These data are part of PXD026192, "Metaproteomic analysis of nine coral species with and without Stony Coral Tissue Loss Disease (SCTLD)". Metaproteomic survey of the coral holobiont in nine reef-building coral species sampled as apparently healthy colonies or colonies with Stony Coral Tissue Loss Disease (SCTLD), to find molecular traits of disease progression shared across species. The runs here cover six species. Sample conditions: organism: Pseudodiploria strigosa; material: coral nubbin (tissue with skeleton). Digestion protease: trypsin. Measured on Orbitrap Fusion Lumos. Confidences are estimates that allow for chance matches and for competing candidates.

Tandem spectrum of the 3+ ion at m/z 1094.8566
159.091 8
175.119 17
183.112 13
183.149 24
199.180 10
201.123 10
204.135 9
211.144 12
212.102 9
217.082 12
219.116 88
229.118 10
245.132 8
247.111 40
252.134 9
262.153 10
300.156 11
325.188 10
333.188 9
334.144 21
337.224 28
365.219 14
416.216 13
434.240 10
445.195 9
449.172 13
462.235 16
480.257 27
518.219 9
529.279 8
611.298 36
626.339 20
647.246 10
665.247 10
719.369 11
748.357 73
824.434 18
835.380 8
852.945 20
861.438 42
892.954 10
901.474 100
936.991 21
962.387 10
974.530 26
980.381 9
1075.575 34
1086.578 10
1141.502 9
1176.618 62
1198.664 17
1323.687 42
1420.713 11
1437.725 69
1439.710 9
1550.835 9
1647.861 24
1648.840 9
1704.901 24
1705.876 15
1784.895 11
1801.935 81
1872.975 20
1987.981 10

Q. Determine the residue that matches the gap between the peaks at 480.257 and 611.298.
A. Here the gap is 131.041, a match for methionine (M) with its residue mass of 131.040.

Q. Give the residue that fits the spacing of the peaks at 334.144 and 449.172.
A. Gap 115.028: aspartate (D), residue mass 115.027.

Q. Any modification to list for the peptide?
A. Yes. Modification entry: oxidation on M1.

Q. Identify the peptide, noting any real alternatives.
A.
1. M[+15.9949]VSDSELDSMLADAPGPINFTTLLHMFASR 0.99

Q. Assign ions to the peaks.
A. y1 (175.119); y2 (262.153); y3 (333.188); y4 (480.257); y5 (611.298); y6 (748.357); y7 (861.438); y8 (974.530); y9 (1075.575); y10 (1176.618); y11 (1323.687); y12 (1437.725); y12^2 (719.369); y13 (1550.835); y14 (1647.861); y14^2 (824.434); y15 (1704.901); y15^2 (852.945); y16 (1801.935); y16^2 (901.474); y17 (1872.975); y17^2 (936.991); y18 (1987.981); y20^2 (1086.578); b2 (247.111); b3 (334.144); b4 (449.172); b6 (665.247); b9 (980.381); y9-18^2 (529.279); y12-17 (1420.713); y16-17 (1784.895); y16-17^2 (892.954); b2-64 (183.112); b6-18 (647.246); b9-18 (962.387); a2 (219.116); internal-PI-28 (183.149); internal-LD-28 (201.123); internal-PI (211.144); internal-SE (217.082); internal-LD (229.118); internal-ML (245.132); internal-PGP (252.134); internal-LAD (300.156); internal-PIN (325.188); internal-PGPI (365.219); internal-DSEL (445.195)